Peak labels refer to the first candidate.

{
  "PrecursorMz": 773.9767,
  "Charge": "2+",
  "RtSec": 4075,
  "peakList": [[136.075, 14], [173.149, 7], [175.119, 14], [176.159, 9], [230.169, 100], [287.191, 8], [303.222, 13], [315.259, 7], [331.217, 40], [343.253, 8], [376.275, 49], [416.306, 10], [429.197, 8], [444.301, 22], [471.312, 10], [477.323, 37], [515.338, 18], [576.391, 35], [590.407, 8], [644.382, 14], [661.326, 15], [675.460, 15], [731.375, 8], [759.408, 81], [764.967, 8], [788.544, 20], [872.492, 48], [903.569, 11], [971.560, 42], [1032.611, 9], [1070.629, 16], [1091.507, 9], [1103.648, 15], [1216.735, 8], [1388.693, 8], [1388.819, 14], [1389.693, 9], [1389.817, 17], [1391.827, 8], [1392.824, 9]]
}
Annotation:
y1 376.275
y2 477.323
y3 576.391
y4 675.460
y5 788.544
y6 903.569
y7 1032.611
y8 1103.648
y9 1216.735
b1 331.217
b2 444.301
b3 515.338
b4 644.382
b5 759.408
b6 872.492
b7 971.560
b8 1070.629
a1 303.222
a2 416.306
precursor-H2O++ 764.967
internal-IAED 429.197
tag ion 230.169
Peptide call: (+229.16)-TIAEDLVVTK(+229.16) (prob. 99%)
Modified residues: a TMT 6/10/11-plex tag on the N-terminus and a TMT 6/10/11-plex tag on K10 | Chemical formula: C64[13C]8H125N13[15N]2O21 | Calculated mass: 1545.9384 Da | Intensity explained: 77% | Bond coverage: 9 of 9 | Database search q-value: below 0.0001

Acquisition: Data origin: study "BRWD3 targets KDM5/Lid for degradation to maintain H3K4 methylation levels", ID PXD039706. Sample species: Drosophila melanogaster. Experimental condition: material: embryos; time: 18-24 h after egg laying; extract: anti-HA immunoprecipitation; mixed conditions: BRWD3-HA IP and Oregon-R control IP, 3 replicates each. Proteins were digested with trypsin. Acquisition: HCD on Orbitrap Fusion.